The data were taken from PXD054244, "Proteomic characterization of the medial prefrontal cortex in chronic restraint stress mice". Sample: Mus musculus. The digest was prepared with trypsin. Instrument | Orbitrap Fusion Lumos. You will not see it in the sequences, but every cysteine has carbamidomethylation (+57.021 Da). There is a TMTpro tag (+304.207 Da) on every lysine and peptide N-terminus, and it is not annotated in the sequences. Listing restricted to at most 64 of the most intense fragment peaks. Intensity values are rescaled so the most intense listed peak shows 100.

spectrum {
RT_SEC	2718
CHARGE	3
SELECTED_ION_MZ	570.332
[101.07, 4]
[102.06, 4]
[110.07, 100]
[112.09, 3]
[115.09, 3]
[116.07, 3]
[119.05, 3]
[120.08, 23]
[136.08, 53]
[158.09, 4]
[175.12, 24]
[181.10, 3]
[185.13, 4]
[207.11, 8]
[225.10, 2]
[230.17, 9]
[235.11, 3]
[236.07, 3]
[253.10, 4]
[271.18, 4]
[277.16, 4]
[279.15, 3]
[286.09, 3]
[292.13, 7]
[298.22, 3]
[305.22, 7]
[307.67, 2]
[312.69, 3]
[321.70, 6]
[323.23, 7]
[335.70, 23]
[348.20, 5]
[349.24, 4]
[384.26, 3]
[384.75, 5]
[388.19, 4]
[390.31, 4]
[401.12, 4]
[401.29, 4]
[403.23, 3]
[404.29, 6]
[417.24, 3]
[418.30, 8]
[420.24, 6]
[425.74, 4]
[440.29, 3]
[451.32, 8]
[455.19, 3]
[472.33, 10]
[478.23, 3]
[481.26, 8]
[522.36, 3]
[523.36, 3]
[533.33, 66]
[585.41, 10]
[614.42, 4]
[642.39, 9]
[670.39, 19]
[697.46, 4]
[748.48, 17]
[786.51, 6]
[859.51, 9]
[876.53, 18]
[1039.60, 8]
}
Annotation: 101.07 -> Imm-Q, 110.07 -> Imm-H, 112.09 -> Imm-R-NH3, 136.08 -> Imm-Y, 158.09 -> y1-NH3, 175.12 -> y1, 185.13 -> internal LA, 225.10 -> internal DH-CO, 253.10 -> internal DH, 271.18 -> y2-NH3, 277.16 -> internal YL, 292.13 -> internal YQ, 298.22 -> internal LAL, 305.22 -> tag ion, 335.70 -> b3 2+, 348.20 -> internal YLA, 384.26 -> y3-NH3, 390.31 -> a1, 401.29 -> y3, 417.24 -> b4 2+, 418.30 -> b1, 455.19 -> internal YQY, 472.33 -> y4, 481.26 -> b5 2+, 533.33 -> b2, 585.41 -> y5, 642.39 -> a3, 670.39 -> b3, 748.48 -> y6, 859.51 -> y7-NH3, 876.53 -> y7, 1039.60 -> y8
Candidate peptides:
#1 LDHYQYLALLR: almost certain
Modifications: only the fixed ones | Formula: C74[13C]7H126N18[15N]2O20 | Theoretical neutral mass: 1707.9633 Da | Matched intensity: 74% | Bond coverage: 9 of 10 | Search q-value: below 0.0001 | Protein: MKIAA4127 protein (Bltp3a, Q570Z6) | Location: 903-913 | Protein's organism: Mus musculus | Measured neutral mass: 1707.974 Da | Order not fixed by the main ion series: none